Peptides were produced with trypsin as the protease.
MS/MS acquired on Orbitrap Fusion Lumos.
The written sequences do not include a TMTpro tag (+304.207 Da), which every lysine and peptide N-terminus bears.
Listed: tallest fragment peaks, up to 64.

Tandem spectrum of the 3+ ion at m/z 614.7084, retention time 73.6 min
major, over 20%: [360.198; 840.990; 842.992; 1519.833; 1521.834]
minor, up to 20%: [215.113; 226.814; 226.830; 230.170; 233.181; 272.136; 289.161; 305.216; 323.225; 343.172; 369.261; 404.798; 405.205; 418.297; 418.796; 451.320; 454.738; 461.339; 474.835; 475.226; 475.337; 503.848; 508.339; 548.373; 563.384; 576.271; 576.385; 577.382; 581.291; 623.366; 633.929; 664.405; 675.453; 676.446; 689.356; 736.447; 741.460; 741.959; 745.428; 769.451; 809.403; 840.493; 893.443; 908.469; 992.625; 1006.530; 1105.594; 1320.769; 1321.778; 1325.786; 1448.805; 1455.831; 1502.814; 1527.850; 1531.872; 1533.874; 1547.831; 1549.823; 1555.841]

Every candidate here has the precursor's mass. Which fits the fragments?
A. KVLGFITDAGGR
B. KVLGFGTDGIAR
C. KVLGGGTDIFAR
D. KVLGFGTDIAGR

Best fit: A

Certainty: high, 99%
Marked peaks:
215.113: y2-NH3+
272.136: y3-NH3+
289.161: y3+
305.216: tag ion
343.172: y4-NH3+
360.198: y4+
369.261: b1++
418.796: b2++
475.226: y5+
475.337: b3++
503.848: b4++
576.271: y6+
577.382: b5++
633.929: b6++
689.356: y7+
741.959: b8++
893.443: y9+
1006.530: y10+
1105.594: y11+
Probably co-isolated: EM(+15.99)LDVVVIDGK, charge 3, m/z 614.69; its peaks: y1+ 451.320, y2+ 508.339, b2+ 581.291, y3+ 623.366, y4+ 736.447, b4+ 809.403, b5+ 908.469